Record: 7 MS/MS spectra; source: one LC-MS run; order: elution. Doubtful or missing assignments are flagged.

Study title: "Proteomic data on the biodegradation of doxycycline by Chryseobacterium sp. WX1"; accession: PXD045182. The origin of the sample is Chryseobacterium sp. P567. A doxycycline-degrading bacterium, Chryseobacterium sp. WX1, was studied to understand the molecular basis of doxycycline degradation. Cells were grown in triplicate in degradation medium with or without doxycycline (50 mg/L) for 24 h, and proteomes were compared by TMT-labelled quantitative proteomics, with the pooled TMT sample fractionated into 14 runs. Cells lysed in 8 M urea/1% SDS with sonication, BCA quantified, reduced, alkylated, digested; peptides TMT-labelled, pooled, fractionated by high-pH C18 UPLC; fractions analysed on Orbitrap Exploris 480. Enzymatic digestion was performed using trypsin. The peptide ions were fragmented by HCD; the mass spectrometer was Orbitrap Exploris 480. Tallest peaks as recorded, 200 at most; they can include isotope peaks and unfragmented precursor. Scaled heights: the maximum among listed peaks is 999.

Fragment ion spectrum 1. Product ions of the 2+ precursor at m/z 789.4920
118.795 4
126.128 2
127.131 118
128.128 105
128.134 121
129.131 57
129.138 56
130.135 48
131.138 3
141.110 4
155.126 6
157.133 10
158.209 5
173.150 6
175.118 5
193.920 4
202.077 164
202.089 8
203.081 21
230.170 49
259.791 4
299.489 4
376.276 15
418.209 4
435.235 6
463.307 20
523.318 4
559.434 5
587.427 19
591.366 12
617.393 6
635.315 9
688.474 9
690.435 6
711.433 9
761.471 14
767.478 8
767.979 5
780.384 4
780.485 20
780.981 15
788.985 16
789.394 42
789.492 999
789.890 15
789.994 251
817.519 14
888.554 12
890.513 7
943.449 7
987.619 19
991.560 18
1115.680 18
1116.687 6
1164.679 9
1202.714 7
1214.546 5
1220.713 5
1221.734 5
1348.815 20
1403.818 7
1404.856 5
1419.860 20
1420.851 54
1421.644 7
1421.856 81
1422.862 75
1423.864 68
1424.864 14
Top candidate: [TMT6plex]-K[TMT6plex]TEAVQSK[TMT6plex] (near certain, 99%)
What each peak is: 376.276 [y1], 463.307 [y2], 591.366 [y3], 690.435 [y4], 761.471 [y5], 890.513 [y6], 991.560 [y7], 587.427 [b1], 688.474 [b2], 817.519 [b3], 888.554 [b4], 987.619 [b5], 1115.680 [b6], 1202.714 [b7], 559.434 [a1], 780.485 [precursor-H2O++], 789.492 [precursor++], 230.170 [tag ion], 126.128 [reporter ion], 127.131 [reporter ion], 128.128 [reporter ion], 128.134 [reporter ion], 129.131 [reporter ion], 129.138 [reporter ion], 130.135 [reporter ion], 131.138 [reporter ion], 780.981 [precursor-H2O++ M+1], 789.994 [precursor++ M+1], 1116.687 [b6 M+1]

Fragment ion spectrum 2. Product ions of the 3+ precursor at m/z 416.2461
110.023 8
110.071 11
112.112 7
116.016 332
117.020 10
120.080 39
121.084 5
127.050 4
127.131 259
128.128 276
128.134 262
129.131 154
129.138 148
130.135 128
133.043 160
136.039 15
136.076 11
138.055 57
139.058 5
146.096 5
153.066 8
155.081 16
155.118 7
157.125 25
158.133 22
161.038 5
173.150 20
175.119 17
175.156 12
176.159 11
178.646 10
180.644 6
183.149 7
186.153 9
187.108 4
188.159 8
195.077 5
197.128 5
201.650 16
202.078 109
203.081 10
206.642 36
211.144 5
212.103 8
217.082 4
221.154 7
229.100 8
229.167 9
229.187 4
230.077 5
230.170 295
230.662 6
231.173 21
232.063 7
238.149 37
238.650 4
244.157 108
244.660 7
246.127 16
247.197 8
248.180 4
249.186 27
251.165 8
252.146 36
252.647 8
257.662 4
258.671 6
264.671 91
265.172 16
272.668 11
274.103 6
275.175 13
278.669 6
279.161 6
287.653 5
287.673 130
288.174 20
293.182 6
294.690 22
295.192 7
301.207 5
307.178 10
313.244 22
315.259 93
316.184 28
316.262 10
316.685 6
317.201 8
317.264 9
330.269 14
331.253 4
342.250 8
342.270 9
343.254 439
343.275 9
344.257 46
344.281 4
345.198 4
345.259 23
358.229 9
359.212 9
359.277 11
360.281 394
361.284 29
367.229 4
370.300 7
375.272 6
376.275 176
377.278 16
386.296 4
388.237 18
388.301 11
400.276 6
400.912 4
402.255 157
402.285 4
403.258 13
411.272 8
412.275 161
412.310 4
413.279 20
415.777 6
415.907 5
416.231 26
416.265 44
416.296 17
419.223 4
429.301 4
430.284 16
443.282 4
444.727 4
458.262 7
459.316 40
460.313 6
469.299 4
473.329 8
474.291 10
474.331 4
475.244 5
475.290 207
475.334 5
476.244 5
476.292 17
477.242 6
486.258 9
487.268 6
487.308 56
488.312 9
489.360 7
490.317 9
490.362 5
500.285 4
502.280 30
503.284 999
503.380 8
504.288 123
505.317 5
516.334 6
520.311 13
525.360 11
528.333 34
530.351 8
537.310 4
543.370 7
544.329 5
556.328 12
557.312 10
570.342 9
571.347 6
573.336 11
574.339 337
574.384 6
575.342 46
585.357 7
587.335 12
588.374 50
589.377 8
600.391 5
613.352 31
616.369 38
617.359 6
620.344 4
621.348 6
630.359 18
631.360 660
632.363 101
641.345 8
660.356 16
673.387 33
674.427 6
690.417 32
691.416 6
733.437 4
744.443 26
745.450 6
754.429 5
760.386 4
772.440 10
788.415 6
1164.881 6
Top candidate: [TMT6plex]-LC[Carbamidomethyl]IGDT[Dehydrated]K[TMT6plex] (likely, 80%); else [TMT6plex]-LC[Carbamidomethyl]IGD[Dehydrated]TK[TMT6plex] (long shot, 10%)
What each peak is under the best match: 376.275 [y1], 459.316 [y2], 574.339 [y3], 287.673 [y3++], 631.360 [y4], 316.184 [y4++], 744.443 [y5], 343.254 [b1], 503.284 [b2], 616.369 [b3], 673.387 [b4], 788.415 [b5], 221.154 [y2-H2O++], 556.328 [y3-H2O], 557.312 [y3-NH3], 278.669 [y3-H2O++], 279.161 [y3-NH3++], 613.352 [y4-H2O], 307.178 [y4-H2O++], 315.259 [a1], 475.290 [a2], 588.374 [a3], 133.043 [imm C(cam)], 230.170 [tag ion], 127.131 [reporter ion], 128.128 [reporter ion], 128.134 [reporter ion], 129.131 [reporter ion], 129.138 [reporter ion], 130.135 [reporter ion], 231.173 [tag ion M+1], 288.174 [y3++ M+1], 316.262 [a1 M+1], 316.685 [y4++ M+1], 344.257 [b1 M+1], 345.259 [b1 M+2], 377.278 [y1 M+1], 476.292 [a2 M+1], 504.288 [b2 M+1], 575.342 [y3 M+1], 589.377 [a3 M+1], 632.363 [y4 M+1], 745.450 [y5 M+1]

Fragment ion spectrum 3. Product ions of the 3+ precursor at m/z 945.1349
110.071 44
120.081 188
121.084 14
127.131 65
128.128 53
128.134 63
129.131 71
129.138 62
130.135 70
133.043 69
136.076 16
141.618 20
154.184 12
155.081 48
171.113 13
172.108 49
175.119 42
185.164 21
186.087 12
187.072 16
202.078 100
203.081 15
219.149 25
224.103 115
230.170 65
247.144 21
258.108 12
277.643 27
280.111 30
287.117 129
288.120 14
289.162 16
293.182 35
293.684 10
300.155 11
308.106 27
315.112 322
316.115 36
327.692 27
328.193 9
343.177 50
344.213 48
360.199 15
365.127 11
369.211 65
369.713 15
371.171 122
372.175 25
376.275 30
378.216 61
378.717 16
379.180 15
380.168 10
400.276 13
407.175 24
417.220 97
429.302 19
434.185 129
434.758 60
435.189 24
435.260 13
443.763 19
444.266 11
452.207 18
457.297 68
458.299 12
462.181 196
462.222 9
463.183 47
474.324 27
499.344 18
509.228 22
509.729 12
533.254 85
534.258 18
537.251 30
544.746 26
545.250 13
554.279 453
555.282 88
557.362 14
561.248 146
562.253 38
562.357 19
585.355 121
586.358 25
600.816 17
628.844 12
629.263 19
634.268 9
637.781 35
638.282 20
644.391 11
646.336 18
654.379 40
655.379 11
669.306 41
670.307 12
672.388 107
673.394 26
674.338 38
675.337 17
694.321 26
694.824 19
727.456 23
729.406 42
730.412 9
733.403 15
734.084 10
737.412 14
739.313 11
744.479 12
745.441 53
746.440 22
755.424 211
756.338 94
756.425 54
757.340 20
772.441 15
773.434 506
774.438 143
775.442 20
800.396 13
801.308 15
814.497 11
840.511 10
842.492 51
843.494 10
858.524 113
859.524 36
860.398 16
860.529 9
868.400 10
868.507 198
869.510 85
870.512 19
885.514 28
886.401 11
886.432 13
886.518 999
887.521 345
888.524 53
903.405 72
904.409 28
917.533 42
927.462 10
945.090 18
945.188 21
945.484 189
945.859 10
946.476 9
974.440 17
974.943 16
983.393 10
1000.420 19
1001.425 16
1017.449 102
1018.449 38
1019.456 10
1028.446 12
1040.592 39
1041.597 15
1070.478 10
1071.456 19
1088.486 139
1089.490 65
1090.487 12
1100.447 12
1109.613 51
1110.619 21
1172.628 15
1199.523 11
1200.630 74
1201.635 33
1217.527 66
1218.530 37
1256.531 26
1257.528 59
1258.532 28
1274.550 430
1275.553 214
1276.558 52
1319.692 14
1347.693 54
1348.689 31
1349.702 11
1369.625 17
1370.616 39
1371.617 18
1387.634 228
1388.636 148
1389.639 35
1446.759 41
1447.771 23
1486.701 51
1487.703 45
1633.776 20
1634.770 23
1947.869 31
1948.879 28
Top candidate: [TMT6plex]-NLQSTIPGC[Carbamidomethyl]FVIGEANFSDHGANR (near certain, 99%)
What each peak is: 175.119 [y1], 289.162 [y2], 360.199 [y3], 417.220 [y4], 554.279 [y5], 277.643 [y5++], 669.306 [y6], 756.338 [y7], 903.405 [y8], 452.207 [y8++], 1017.449 [y9], 509.228 [y9++], 1088.486 [y10], 544.746 [y10++], 1217.527 [y11], 1274.550 [y12], 637.781 [y12++], 1387.634 [y13], 694.321 [y13++], 1486.701 [y14], 1633.776 [y15], 1947.869 [y18], 974.440 [y18++], 344.213 [b1], 457.297 [b2], 585.355 [b3], 672.388 [b4], 773.434 [b5], 886.518 [b6], 1040.592 [b8], 1200.630 [b9], 1347.693 [b10], 1446.759 [b11], 537.251 [y5-NH3], 739.313 [y7-NH3], 1000.420 [y9-NH3], 1070.478 [y10-H2O], 1071.456 [y10-NH3], 1199.523 [y11-H2O], 1256.531 [y12-H2O], 1257.528 [y12-NH3], 629.263 [y12-NH3++], 1369.625 [y13-H2O], 1370.616 [y13-NH3], 654.379 [b4-H2O], 755.424 [b5-H2O], 868.507 [b6-H2O], 429.302 [a2], 557.362 [a3], 644.391 [a4], 745.441 [a5], 858.524 [a6], 1172.628 [a9], 1319.692 [a10], 155.081 [int PG], 171.113 [int IG], 186.087 [int AN], 187.072 [int GE], 219.149 [int FV-CO], 247.144 [int FV], 258.108 [int GEA], 280.111 [int C[Carbamidomethyl]F-CO], 300.155 [int IGE], 308.106 [int C[Carbamidomethyl]F], 315.112 [int PGC[Carbamidomethyl]], 365.127 [int GC[Carbamidomethyl]F], 369.211 [int TIPG], 380.168 [int HGAN], 407.175 [int C[Carbamidomethyl]FV], 462.181 [int PGC[Carbamidomethyl]F], 561.248 [int PGC[Carbamidomethyl]FV], 110.071 [imm H], 120.081 [imm F], 133.043 [imm C(cam)], 230.170 [tag ion], 127.131 [reporter ion], 128.128 [reporter ion], 128.134 [reporter ion], 129.131 [reporter ion], 129.138 [reporter ion], 130.135 [reporter ion], 121.084 [imm F M+1], 316.115 [int PGC[Carbamidomethyl] M+1], 458.299 [b2 M+1], 463.183 [int PGC[Carbamidomethyl]F M+1], 509.729 [y9++ M+1], 545.250 [y10++ M+1], 555.282 [y5 M+1], 562.253 [int PGC[Carbamidomethyl]FV M+1], 586.358 [b3 M+1], 638.282 [y12++ M+1], 655.379 [b4-H2O M+1], 670.307 [y6 M+1], 673.394 [b4 M+1], 694.824 [y13++ M+1], 746.440 [a5 M+1], 756.425 [b5-H2O M+1], 757.340 [y7 M+1], 774.438 [b5 M+1], 775.442 [b5 M+2], 859.524 [a6 M+1], 860.529 [a6 M+2], 869.510 [b6-H2O M+1], 870.512 [b6-H2O M+2], 887.521 [b6 M+1], 888.524 [b6 M+2], 904.409 [y8 M+1], 974.943 [y18++ M+1], 1001.425 [y9-NH3 M+1], 1018.449 [y9 M+1], 1019.456 [y9 M+2], 1041.597 [b8 M+1], 1089.490 [y10 M+1], 1090.487 [y10 M+2], 1201.635 [b9 M+1], 1218.530 [y11 M+1], 1258.532 [y12-NH3 M+1], 1275.553 [y12 M+1], 1276.558 [y12 M+2], 1348.689 [b10 M+1], 1349.702 [b10 M+2], 1371.617 [y13-NH3 M+1], 1388.636 [y13 M+1], 1389.639 [y13 M+2], 1447.771 [b11 M+1], 1487.703 [y14 M+1], 1634.770 [y15 M+1], 1948.879 [y18 M+1]

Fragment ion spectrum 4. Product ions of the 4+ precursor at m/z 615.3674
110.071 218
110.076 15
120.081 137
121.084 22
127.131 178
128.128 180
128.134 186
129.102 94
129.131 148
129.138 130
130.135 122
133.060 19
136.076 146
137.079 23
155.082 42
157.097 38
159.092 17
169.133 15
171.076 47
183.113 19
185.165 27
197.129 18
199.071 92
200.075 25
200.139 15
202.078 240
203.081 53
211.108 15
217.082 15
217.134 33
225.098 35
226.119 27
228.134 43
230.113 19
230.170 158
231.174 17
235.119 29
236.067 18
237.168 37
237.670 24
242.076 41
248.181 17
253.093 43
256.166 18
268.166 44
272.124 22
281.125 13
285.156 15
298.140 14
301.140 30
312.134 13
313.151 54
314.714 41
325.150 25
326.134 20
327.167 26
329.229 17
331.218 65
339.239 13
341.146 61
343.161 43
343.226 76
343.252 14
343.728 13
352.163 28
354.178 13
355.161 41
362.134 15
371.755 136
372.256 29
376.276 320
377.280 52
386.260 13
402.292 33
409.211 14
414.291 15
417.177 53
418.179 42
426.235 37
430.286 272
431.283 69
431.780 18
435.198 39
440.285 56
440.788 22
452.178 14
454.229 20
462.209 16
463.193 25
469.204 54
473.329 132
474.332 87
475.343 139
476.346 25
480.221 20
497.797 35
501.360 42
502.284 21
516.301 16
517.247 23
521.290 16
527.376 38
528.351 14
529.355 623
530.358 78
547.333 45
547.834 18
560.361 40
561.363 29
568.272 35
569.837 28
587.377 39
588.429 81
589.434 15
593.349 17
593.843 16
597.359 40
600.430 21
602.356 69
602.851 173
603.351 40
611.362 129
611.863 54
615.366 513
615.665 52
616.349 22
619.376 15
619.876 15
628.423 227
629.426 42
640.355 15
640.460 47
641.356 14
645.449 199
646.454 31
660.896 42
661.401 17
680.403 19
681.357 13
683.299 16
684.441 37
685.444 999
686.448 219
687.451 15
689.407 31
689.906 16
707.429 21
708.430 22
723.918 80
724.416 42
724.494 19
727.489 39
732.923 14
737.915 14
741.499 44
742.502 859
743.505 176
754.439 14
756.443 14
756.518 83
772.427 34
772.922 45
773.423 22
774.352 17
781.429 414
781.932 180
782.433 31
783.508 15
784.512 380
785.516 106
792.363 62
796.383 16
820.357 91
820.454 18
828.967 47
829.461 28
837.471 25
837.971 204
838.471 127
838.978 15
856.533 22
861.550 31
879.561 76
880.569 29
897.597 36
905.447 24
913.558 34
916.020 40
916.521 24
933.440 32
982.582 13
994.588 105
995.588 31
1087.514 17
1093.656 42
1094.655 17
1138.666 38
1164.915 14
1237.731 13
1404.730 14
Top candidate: [TMT6plex]-TVVVGVLDS[Dehydrated]GVQVDHPGLVK[TMT6plex] (very likely, 85%)
What each peak is: 376.276 [y1], 475.343 [y2], 588.429 [y3], 645.449 [y4], 742.502 [y5], 371.755 [y5++], 879.561 [y6], 440.285 [y6++], 994.588 [y7], 497.797 [y7++], 1093.656 [y8], 547.333 [y8++], 611.362 [y9++], 660.896 [y10++], 689.407 [y11++], 723.918 [y12++], 781.429 [y13++], 521.290 [y13+++], 837.971 [y14++], 916.020 [y16++], 331.218 [b1], 430.286 [b2], 529.355 [b3], 628.423 [b4], 685.444 [b5], 784.512 [b6], 897.597 [b7], 1138.666 [b10], 1237.731 [b11], 314.714 [y4-NH3++], 602.356 [y9-H2O++], 602.851 [y9-NH3++], 680.403 [y11-H2O++], 772.427 [y13-H2O++], 772.922 [y13-NH3++], 828.967 [y14-H2O++], 402.292 [a2], 501.360 [a3], 600.430 [a4], 756.518 [a6], 615.366 [precursor++++], 129.102 [int VG-CO], 155.082 [int PG], 157.097 [int VG], 200.139 [int VQ-CO], 225.098 [int DH-CO], 226.119 [int S[Dehydrated]GV], 228.134 [int VQ], 235.119 [int HP], 242.076 [int DS[Dehydrated]G], 253.093 [int DH], 256.166 [int VVG], 268.166 [int PGL], 285.156 [int GVQ], 298.140 [int LDS[Dehydrated]], 341.146 [int DS[Dehydrated]GV], 343.161 [int QVD], 352.163 [int VDH], 354.178 [int S[Dehydrated]GVQ], 355.161 [int LDS[Dehydrated]G], 480.221 [int QVDH], 110.071 [imm H], 230.170 [tag ion], 127.131 [reporter ion], 128.128 [reporter ion], 128.134 [reporter ion], 129.131 [reporter ion], 129.138 [reporter ion], 130.135 [reporter ion], 231.174 [tag ion M+1], 372.256 [y5++ M+1], 377.280 [y1 M+1], 440.788 [y6++ M+1], 476.346 [y2 M+1], 530.358 [b3 M+1], 547.834 [y8++ M+1], 589.434 [y3 M+1], 603.351 [y9-NH3++ M+1], 611.863 [y9++ M+1], 629.426 [b4 M+1], 646.454 [y4 M+1], 661.401 [y10++ M+1], 686.448 [b5 M+1], 687.451 [b5 M+2], 689.906 [y11++ M+1], 724.416 [y12++ M+1], 743.505 [y5 M+1], 773.423 [y13-NH3++ M+1], 781.932 [y13++ M+1], 782.433 [y13++ M+2], 785.516 [b6 M+1], 838.471 [y14++ M+1], 838.978 [y14++ M+2], 880.569 [y6 M+1], 916.521 [y16++ M+1], 995.588 [y7 M+1], 1094.655 [y8 M+1]

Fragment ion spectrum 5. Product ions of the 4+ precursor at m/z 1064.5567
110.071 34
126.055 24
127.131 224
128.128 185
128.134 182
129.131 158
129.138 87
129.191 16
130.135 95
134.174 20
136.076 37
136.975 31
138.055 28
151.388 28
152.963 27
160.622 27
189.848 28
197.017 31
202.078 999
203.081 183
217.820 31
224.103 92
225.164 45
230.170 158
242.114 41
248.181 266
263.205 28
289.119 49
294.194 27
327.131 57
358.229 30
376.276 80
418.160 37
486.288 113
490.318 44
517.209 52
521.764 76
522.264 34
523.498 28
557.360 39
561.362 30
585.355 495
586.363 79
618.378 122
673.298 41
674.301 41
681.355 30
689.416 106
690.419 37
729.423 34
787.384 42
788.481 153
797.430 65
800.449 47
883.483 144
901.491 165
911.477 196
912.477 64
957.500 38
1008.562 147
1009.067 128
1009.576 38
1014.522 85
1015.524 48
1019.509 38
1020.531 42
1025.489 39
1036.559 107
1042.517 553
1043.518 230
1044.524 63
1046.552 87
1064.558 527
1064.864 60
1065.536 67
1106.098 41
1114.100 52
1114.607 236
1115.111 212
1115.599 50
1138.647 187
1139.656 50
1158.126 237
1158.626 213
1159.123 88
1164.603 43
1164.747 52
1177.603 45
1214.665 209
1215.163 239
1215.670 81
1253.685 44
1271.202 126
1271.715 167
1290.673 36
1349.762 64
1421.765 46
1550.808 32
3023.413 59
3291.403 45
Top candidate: [TMT6plex]-QQQQAPDNMPSGMGSGVIISPDGYIISN[Deamidated]NHVVAGANK[TMT6plex] at M+1 (toss-up, 45%); else [TMT6plex]-QQQQAPDNMPSGMGSGVIISPDGYIISNNHVVAGANK[TMT6plex] at M+2 (long shot, 25%); else [TMT6plex]-QQQQAPDNMPSGMGSGVIISPDGYIISNN[Deamidated]HVVAGANK[TMT6plex] at M+1 (long shot, 15%)
What each peak is under the best match: 376.276 [y1], 490.318 [y2], 561.362 [y3], 618.378 [y4], 689.416 [y5], 788.481 [y6], 1138.647 [y9], 1253.685 [y10], 358.229 [b1], 486.288 [b2], 110.071 [imm H], 136.076 [imm Y], 230.170 [tag ion], 127.131 [reporter ion], 128.128 [reporter ion], 128.134 [reporter ion], 129.131 [reporter ion], 129.138 [reporter ion], 130.135 [reporter ion], 690.419 [y5 M+1], 1139.656 [y9 M+1]

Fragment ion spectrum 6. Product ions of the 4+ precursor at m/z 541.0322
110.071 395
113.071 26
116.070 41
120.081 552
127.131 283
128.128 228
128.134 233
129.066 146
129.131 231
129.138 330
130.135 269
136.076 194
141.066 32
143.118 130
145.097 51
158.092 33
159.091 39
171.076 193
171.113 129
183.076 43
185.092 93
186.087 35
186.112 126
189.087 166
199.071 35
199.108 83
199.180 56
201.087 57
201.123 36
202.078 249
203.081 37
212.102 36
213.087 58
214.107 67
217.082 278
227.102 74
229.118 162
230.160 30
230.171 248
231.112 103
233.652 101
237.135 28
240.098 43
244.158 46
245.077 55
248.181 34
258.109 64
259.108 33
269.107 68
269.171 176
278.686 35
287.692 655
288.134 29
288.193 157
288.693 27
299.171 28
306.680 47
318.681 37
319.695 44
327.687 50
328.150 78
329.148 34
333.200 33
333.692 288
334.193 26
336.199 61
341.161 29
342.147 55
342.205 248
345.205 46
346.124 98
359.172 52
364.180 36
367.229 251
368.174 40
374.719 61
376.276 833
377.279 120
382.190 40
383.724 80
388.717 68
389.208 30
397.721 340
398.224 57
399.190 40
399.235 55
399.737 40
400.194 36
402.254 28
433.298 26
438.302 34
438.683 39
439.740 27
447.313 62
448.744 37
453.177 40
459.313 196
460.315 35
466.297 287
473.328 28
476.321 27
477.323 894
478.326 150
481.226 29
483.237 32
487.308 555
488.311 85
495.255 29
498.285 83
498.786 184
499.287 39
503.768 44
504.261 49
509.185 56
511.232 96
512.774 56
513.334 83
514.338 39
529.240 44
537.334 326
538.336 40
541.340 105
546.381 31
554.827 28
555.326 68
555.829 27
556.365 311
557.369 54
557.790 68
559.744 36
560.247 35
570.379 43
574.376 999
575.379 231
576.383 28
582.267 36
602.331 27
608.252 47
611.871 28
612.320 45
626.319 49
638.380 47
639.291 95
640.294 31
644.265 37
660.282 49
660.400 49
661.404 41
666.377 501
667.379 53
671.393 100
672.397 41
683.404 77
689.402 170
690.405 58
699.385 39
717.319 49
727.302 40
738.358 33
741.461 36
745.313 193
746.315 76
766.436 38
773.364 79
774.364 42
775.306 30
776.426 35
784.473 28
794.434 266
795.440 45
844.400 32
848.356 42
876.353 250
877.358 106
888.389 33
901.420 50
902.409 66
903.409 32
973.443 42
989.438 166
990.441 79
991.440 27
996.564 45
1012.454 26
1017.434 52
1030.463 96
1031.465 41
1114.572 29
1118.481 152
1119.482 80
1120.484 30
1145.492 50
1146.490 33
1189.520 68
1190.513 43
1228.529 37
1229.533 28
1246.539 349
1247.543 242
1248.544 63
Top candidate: TDEYVHMLEAGIIDPTK[TMT6plex] (near certain, 99%)
What each peak is: 376.276 [y1], 477.323 [y2], 574.376 [y3], 287.692 [y3++], 689.402 [y4], 345.205 [y4++], 217.082 [b2], 346.124 [b3], 509.185 [b4], 608.252 [b5], 745.313 [b6], 876.353 [b7], 438.683 [b7++], 989.438 [b8], 1118.481 [b9], 559.744 [b9++], 1189.520 [b10], 1246.539 [b11], 459.313 [y2-H2O], 230.160 [y2-H2O++], 556.365 [y3-H2O], 278.686 [y3-H2O++], 671.393 [y4-H2O], 336.199 [y4-H2O++], 784.473 [y5-H2O], 199.071 [b2-H2O], 727.302 [b6-H2O], 1228.529 [b11-H2O], 189.087 [a2], 717.319 [a6], 848.356 [a7], 129.066 [int AG], 143.118 [int GI-CO], 171.113 [int GI], 183.076 [int EA-H2O], 185.092 [int DP-CO], 199.108 [int PT], 201.087 [int EA], 201.123 [int ID-CO], 213.087 [int DP], 229.118 [int ID], 237.135 [int VH], 240.098 [int EAG-H2O], 245.077 [int DE], 258.109 [int EAG], 269.107 [int HM], 368.174 [int VHM], 382.190 [int HML], 400.194 [int YVH], 511.232 [int HMLE], 529.240 [int EYVH], 110.071 [imm H], 136.076 [imm Y], 230.171 [tag ion], 127.131 [reporter ion], 128.128 [reporter ion], 128.134 [reporter ion], 129.131 [reporter ion], 129.138 [reporter ion], 130.135 [reporter ion], 288.193 [y3++ M+1], 288.693 [y3++ M+2], 377.279 [y1 M+1], 460.315 [y2-H2O M+1], 478.326 [y2 M+1], 557.369 [y3-H2O M+1], 560.247 [b9++ M+1], 575.379 [y3 M+1], 576.383 [y3 M+2], 672.397 [y4-H2O M+1], 690.405 [y4 M+1], 746.315 [b6 M+1], 877.358 [b7 M+1], 990.441 [b8 M+1], 991.440 [b8 M+2], 1119.482 [b9 M+1], 1120.484 [b9 M+2], 1229.533 [b11-H2O M+1], 1247.543 [b11 M+1], 1248.544 [b11 M+2]

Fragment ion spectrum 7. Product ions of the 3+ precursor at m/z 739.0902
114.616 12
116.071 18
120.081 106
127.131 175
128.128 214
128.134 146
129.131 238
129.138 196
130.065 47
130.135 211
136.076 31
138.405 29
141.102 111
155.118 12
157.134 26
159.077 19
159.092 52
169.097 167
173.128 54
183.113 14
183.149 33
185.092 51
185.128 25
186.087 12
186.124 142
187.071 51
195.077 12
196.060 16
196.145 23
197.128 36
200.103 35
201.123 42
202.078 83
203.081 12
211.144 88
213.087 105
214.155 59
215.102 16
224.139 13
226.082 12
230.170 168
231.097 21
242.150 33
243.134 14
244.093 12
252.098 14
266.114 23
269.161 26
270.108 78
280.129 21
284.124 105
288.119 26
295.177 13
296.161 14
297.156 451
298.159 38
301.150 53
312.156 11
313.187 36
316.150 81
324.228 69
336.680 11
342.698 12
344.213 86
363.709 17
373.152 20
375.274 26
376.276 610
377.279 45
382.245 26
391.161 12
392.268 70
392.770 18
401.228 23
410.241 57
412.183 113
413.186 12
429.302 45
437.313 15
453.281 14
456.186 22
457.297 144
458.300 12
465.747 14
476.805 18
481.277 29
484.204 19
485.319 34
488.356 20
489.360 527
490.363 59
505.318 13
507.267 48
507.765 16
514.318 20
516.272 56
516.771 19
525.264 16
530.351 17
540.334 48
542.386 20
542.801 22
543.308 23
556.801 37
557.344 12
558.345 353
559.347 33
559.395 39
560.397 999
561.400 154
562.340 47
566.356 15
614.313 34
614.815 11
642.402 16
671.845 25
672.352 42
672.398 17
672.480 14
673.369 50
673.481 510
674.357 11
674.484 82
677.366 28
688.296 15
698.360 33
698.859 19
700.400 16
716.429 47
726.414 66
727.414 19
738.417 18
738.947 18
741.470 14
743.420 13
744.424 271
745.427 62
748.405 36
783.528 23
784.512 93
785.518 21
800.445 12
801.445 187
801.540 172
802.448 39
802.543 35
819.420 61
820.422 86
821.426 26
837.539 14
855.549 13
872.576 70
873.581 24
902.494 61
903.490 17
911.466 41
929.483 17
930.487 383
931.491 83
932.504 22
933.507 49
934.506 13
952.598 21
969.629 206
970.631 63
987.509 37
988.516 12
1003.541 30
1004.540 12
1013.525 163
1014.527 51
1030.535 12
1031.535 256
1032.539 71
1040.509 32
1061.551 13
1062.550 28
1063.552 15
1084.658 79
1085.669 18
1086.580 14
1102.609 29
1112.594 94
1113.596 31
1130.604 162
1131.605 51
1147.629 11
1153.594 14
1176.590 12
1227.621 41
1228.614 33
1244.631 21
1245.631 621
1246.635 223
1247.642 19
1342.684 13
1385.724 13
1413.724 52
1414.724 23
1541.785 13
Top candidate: [TMT6plex]-YGGFYLGSIGGPAAILAK[TMT6plex] at M+2 (toss-up, 40%)
What each peak is: 376.276 [y1], 560.397 [y3], 673.481 [y4], 969.629 [y8], 485.319 [y8++], 642.402 [y12++], 930.487 [b6], 987.509 [b7], 429.302 [y2-H2O], 542.386 [y3-H2O], 952.598 [y8-NH3], 476.805 [y8-NH3++], 505.318 [y9-NH3++], 902.494 [a6], 297.156 [int GPAA], 120.081 [imm F], 136.076 [imm Y], 230.170 [tag ion], 127.131 [reporter ion], 128.128 [reporter ion], 128.134 [reporter ion], 129.131 [reporter ion], 129.138 [reporter ion], 130.135 [reporter ion], 298.159 [int GPAA M+1], 377.279 [y1 M+1], 561.400 [y3 M+1], 674.484 [y4 M+1], 903.490 [a6 M+1], 931.491 [b6 M+1], 970.631 [y8 M+1], 988.516 [b7 M+1]